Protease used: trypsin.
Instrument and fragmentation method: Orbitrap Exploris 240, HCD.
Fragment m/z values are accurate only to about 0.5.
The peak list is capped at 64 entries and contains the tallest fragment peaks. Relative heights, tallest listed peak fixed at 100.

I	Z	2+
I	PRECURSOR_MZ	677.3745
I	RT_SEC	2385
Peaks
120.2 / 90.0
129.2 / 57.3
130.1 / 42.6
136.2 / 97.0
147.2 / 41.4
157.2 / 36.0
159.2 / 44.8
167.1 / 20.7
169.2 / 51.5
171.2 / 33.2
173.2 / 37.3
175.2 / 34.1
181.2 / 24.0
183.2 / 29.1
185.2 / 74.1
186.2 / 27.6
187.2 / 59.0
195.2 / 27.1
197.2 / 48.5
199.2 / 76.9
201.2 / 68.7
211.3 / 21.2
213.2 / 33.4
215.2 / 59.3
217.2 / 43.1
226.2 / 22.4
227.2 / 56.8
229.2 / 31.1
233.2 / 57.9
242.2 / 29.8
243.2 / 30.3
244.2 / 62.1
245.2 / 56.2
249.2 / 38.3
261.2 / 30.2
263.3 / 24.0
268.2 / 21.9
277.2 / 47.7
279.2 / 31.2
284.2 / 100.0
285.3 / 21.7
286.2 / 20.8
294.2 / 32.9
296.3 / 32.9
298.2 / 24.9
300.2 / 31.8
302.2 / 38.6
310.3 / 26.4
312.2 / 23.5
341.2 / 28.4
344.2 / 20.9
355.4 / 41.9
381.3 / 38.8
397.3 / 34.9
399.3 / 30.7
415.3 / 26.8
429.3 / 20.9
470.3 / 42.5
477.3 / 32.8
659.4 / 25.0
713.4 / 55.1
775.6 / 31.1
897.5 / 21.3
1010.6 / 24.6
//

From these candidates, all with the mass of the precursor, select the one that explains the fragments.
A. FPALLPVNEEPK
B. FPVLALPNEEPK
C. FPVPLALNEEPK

B, sequence FPVLALPNEEPK. The b and y ions that match come to 4 for A, 7 for B and 5 for C.

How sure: 99%
Assigned peaks:
m/z 147.2: y1
m/z 244.2: y2
m/z 713.4: y6
m/z 897.5: y8
m/z 1010.6: y9
m/z 344.2: b3
m/z 129.2: y1-H2O
m/z 226.2: y2-H2O
m/z 217.2: a2
m/z 429.3: a4
m/z 227.2: b2-H2O or y2-NH3